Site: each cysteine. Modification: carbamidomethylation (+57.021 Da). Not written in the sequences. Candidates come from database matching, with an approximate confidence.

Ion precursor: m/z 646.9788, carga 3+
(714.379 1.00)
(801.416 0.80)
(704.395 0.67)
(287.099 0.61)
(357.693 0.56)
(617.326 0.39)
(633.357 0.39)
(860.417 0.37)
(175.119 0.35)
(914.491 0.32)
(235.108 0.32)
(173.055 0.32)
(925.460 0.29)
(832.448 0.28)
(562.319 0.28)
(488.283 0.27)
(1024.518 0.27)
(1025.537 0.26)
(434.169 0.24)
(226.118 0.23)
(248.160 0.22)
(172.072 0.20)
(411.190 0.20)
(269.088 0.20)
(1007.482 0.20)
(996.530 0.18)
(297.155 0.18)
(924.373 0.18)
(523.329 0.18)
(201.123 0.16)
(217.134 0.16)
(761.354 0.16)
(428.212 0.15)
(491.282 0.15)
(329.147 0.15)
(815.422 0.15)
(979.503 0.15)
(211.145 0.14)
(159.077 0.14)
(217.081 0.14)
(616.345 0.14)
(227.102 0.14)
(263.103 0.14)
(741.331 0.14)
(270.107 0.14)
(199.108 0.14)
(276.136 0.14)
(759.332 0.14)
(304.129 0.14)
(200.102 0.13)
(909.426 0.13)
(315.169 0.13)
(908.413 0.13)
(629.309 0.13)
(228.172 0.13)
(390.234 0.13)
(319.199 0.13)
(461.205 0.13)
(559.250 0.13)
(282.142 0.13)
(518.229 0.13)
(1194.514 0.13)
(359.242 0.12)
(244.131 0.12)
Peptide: QAVEMAESNFQAAATAATK
Conf.: high, 99%
Modifications: none
Calculated mass: 1937.9153 Da
Error: -0.4 ppm
Bond coverage: 13 of 18
Source protein: Phasin (PHA-granule associated protein) (phaP, Q1LP40)
Protein positions: 154-172
Protein's organism: Cupriavidus metallidurans
Order not fixed by the main ion series: Q1-A2, V3-E4, A6-E7, S8-N9, T18-K19
Marked peaks: b2 = 200.102; int(AAT-H2O) = 226.118; int(AAT) = 244.131; y2 = 248.160; b3-NH3 = 282.142; y3 = 319.199; y4 = 390.234; b4-NH3 = 411.190; b4 = 428.212; y5 = 491.282; b5 = 559.250; y6 = 562.319; y7 = 633.357; y8 = 704.395; b7-H2O = 741.331; b7 = 759.332; y9-NH3 = 815.422; y9 = 832.448; y10 = 979.503

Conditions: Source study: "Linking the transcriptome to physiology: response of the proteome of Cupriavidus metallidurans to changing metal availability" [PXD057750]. The sample was taken from Cupriavidus metallidurans CH34. Experimental condition: medium: Tris-buffered mineral salt medium with sodium gluconate. The proteins underwent trypsin digestion. Peptides were fragmented with HCD and the spectra were recorded on Orbitrap Exploris 480.